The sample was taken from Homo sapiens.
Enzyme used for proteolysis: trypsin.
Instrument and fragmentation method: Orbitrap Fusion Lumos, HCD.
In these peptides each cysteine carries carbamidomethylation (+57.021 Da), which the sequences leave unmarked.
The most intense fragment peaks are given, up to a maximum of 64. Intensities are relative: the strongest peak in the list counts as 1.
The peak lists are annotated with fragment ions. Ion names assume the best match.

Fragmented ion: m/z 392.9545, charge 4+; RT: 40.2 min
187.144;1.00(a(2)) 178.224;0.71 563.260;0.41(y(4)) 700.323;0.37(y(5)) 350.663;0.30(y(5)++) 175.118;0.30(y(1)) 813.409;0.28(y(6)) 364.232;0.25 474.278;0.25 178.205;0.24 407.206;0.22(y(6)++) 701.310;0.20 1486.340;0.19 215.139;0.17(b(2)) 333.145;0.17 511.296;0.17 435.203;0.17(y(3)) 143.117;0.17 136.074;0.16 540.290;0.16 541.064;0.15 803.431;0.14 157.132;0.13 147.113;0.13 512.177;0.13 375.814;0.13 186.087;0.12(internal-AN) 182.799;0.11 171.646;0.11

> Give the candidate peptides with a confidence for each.
#1 TLANNK(+114.04)LHQMER: 0.99

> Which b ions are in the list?
b2.

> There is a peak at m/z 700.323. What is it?
That peak, m/z 700.323, is y(5): the last 5 residues (HQMER), charge 1+.